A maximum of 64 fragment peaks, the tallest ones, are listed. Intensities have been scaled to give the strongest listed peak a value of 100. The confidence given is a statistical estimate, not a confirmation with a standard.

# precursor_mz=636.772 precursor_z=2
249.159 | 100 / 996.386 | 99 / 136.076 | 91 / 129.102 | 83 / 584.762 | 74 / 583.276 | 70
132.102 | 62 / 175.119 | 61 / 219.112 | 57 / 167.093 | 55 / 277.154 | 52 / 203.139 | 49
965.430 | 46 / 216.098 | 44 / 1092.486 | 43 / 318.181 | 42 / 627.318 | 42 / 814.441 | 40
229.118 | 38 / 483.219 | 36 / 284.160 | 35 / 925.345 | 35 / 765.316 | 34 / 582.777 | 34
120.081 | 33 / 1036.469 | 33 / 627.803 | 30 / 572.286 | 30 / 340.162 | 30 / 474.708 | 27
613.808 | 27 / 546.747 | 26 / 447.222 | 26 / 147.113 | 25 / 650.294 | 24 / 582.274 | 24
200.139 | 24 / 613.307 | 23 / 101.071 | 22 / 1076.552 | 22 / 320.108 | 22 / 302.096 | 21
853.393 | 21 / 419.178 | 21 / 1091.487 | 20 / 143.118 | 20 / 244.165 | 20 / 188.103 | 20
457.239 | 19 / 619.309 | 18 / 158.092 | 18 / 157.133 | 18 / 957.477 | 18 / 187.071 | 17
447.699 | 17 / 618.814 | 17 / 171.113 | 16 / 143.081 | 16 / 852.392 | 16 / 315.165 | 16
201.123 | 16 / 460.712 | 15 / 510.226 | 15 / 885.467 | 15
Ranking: {"YLAC[+57.0215]DSEMQR": "99%"}
Backbone bonds with an ion: 5 of 9; Order taken from the database: Y1-L2, S6-Q9
Annotation: Q immonium (101.071), Y immonium (136.076), y(1)-NH3 (158.092), y(1) (175.119), a(2) (249.159), b(2) (277.154), y(5) (650.294), y(6) (765.316), y(7) (925.345), y(8) (996.386)

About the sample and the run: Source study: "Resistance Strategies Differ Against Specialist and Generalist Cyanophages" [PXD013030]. Sample conditions: organism: Synechococcus; treatment: uninfected. enzyme=trypsin. Instrument used: Q Exactive. Fragmentation used: HCD.